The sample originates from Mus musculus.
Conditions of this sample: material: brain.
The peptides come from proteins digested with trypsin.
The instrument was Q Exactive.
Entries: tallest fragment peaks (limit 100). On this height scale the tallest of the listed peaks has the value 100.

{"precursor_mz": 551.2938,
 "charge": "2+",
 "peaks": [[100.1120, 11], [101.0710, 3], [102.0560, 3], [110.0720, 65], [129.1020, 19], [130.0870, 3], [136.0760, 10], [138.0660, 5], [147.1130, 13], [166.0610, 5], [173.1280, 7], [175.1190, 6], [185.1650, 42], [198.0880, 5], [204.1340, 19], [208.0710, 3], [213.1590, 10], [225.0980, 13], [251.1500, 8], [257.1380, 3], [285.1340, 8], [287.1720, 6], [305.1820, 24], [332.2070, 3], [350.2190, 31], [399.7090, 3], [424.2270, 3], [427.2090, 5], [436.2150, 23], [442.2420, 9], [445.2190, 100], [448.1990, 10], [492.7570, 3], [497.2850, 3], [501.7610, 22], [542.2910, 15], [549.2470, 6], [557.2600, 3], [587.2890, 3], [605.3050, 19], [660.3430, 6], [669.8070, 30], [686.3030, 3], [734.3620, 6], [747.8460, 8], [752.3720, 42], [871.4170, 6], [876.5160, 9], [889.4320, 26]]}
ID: VLHFYHTGK, probability 0.99
Chemical formula: C53H76N14O12
Mass error: -3.3 ppm
Intensity explained: 82%
Cleavages seen: 8 of 8
Protein match: Delayed-rectifier potassium channel regulatory subunit KCNS2 (Kcns2, O35174)
Residues: 81-89
Species: Mus musculus
Observed mass: 1100.573 Da
Cleavage: one end was not made by the enzyme
Order not fixed by the main ion series: none
Peaks accounted for: 110.0720 (imm H) | 129.1020 (y1-H2O) | 130.0870 (y1-NH3) | 136.0760 (imm Y) | 147.1130 (y1) | 185.1650 (a2) | 204.1340 (y2) | 213.1590 (b2) | 251.1500 (internal-LH) | 257.1380 (internal-HF-CO) | 285.1340 (internal-HF) | 287.1720 (y3-H2O) | 305.1820 (y3) | 332.2070 (b3-H2O) | 350.2190 (b3) | 424.2270 (y4-H2O) | 436.2150 (y7-H2O++) | 442.2420 (y4) | 445.2190 (y7++) | 448.1990 (internal-HFY) | 492.7570 (y8-H2O++) | 497.2850 (b4) | 501.7610 (y8++) | 542.2910 (precursor-H2O++) | 549.2470 (internal-FYHT) | 587.2890 (y5-H2O) | 605.3050 (y5) | 660.3430 (b5) | 734.3620 (y6-H2O) | 752.3720 (y6) | 871.4170 (y7-H2O) | 889.4320 (y7)